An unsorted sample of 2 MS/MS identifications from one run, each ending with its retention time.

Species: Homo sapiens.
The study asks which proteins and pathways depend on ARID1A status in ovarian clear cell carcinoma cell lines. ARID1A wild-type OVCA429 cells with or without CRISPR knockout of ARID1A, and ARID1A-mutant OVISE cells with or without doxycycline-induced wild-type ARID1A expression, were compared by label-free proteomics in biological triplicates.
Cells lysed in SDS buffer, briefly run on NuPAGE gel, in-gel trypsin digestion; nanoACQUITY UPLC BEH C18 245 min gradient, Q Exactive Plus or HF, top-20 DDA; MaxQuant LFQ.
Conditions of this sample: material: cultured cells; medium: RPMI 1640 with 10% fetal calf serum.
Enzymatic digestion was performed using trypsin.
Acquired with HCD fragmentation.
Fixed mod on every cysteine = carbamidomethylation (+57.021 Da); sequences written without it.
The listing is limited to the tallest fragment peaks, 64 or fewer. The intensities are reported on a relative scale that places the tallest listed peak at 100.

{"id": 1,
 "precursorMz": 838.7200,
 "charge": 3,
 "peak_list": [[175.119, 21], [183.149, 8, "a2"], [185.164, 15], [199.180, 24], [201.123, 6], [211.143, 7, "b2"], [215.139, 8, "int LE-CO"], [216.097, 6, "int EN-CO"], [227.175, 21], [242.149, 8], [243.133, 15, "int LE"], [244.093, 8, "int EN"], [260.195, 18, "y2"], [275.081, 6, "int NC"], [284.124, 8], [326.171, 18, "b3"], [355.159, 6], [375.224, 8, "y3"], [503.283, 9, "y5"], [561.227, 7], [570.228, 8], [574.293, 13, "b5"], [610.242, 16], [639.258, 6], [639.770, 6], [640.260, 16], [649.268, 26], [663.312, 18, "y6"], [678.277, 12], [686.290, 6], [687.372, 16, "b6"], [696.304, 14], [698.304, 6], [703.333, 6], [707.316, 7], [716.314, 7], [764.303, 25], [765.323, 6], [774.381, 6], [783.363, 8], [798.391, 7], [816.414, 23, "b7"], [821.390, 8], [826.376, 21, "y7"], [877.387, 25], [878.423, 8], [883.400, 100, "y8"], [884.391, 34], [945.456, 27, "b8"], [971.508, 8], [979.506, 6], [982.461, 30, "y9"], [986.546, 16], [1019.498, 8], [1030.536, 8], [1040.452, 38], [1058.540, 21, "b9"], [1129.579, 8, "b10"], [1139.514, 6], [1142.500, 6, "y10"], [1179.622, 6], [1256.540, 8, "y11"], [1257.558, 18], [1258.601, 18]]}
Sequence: PLDTFLEELAENCVGYCGADIK
Assignment confidence: 0.99
Also possible: n/a
Recorded at 197.0 min

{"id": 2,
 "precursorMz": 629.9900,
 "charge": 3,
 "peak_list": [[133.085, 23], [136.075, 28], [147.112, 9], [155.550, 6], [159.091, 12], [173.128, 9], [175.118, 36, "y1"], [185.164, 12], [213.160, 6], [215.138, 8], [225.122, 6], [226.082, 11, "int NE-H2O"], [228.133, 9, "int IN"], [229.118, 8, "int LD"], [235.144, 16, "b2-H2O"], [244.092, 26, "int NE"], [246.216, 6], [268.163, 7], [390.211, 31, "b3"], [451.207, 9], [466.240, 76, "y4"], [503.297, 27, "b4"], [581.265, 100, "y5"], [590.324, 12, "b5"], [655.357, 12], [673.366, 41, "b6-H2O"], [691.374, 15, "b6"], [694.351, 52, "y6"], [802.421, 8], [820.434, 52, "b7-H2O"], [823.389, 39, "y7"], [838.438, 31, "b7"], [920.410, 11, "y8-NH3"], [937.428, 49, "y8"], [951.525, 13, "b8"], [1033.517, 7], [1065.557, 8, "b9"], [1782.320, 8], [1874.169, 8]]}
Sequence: [Acetyl]-PLHISTFINELDSGFR
Assignment confidence: 0.99
Also possible: n/a
Recorded at 209.4 min